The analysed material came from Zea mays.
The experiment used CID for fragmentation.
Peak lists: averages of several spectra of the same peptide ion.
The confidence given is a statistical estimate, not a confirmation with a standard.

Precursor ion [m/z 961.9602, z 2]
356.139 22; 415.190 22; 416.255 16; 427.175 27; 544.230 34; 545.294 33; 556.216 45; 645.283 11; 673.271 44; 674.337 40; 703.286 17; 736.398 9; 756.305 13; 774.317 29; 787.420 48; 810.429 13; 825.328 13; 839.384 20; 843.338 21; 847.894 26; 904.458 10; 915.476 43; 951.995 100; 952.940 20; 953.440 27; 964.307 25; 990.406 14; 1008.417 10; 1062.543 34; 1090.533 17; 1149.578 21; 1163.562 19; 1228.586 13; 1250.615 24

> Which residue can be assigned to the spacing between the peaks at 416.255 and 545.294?
The observed gap, 129.039, agrees with the residue mass of glutamate (E), 129.043.

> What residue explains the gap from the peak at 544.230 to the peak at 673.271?
Gap: 129.041 | Match: glutamate (E) | Residue mass: 129.043

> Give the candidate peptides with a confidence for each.
#1 DLWEETSFQLEELQR [99%]

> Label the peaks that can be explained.
b3 = 415.190 | y3 = 416.255 | b4 = 544.230 | y4 = 545.294 | a5 = 645.283 | b5 = 673.271 | y5 = 674.337 | b6-18 = 756.305 | b6 = 774.317 | y6 = 787.420 | y13-17^2 = 839.384 | b7-18 = 843.338 | y13^2 = 847.894 | y7 = 915.476 | precursor-18^2 = 952.940 | precursor-17^2 = 953.440 | b8-18 = 990.406 | b8 = 1008.417 | y8 = 1062.543 | y9 = 1149.578 | y10 = 1250.615